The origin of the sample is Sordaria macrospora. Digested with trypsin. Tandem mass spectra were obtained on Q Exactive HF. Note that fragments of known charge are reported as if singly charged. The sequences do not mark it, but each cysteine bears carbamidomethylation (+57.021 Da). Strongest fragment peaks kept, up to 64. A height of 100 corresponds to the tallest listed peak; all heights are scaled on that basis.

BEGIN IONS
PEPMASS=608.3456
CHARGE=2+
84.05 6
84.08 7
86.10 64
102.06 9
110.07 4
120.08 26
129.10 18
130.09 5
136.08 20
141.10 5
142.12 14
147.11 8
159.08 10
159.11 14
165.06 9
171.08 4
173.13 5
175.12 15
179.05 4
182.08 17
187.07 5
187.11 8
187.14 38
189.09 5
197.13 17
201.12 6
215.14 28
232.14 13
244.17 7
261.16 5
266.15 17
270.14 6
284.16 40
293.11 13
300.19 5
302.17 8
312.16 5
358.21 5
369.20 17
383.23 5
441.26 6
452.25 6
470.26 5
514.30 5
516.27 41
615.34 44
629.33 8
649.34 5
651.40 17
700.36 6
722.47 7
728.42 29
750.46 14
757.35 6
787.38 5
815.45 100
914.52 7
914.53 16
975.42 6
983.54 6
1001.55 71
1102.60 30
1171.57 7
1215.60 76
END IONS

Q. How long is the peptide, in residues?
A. 11 amino acid residues.

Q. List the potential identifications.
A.
  ITSVSLVFHGR [99%]

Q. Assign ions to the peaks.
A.
86.10,imm. L/I
110.07,imm. H
120.08,imm. F
159.11,SV-CO internal
171.08,TS-H2O internal
173.13,SL-CO internal
175.12,y1
187.11,SV internal
187.14,a2
189.09,TS internal
197.13,b2-H2O
201.12,SL internal
215.14,b2
232.14,y2
284.16,b3-H2O
302.17,b3
369.20,y3
383.23,b4-H2O
470.26,b5-H2O
516.27,y4
615.34,y5
728.42,y6
815.45,y7
914.52,y8
983.54,y9-H2O
1001.55,y9
1102.60,y10